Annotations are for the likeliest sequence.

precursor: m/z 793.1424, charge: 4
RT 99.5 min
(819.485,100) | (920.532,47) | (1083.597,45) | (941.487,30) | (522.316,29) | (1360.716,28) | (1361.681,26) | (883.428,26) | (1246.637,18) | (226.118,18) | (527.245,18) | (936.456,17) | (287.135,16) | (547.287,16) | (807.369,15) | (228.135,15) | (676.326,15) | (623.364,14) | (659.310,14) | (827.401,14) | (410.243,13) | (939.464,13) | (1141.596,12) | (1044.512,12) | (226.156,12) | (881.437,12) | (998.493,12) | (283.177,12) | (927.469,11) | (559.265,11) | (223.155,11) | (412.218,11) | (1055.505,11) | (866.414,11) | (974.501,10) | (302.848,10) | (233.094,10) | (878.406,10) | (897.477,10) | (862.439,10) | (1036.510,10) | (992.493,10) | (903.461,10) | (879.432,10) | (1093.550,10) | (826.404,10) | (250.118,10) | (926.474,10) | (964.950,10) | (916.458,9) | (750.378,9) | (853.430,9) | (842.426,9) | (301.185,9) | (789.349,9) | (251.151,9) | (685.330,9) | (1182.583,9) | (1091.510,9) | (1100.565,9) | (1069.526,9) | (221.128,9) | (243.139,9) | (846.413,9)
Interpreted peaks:
| m/z | ion |
|---|---|
| 819.485 | y7 |
| 920.532 | y8 |
| 1083.597 | y9 |
| 522.316 | y4 |
| 1360.716 | y11 |
| 287.135 | b3 |
| 547.287 | b5 |
| 807.369 | b7 |
| 228.135 | internal IN |
| 676.326 | b6 |
| 623.364 | y5 |
| 659.310 | b6-NH3 |
| 410.243 | y7^2 |
| 223.155 | internal HL-CO |
| 233.094 | internal TM |
| 878.406 | b8 |
| 853.430 | y14^2 |
| 789.349 | b7-H2O |
| 251.151 | internal HL |
Interpretation: SQAFLEMASEEAAVTMINYYTPVTPHLR, probability 90%
Elemental formula: C141H217N35O44S2
Calculated monoisotopic mass: 3168.5260 Da
Error: +4.6 ppm
Backbone bonds with an ion: 12 of 27
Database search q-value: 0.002
From protein: Polypyrimidine tract-binding protein 3 (Ptbp3, Q8BHD7)
Residues: 66-93
Residues the ladder does not order: S1-A3, F4-L5, S9-V14, T15-I17, N18-Y19, P22-V23, P25-R28

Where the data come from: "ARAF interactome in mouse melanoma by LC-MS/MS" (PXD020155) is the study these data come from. Sample origin: Mus musculus. The sample: strain: NRAS-mutated mouse melanoma cells; material: cultured melanoma cells; medium: HAM F-12 with 10% fetal bovine serum; extract: anti-ARAF immunoprecipitation, on-bead tryptic digest. The proteins had been digested by trypsin. Fragmentation: HCD; instrument: Q Exactive HF-X.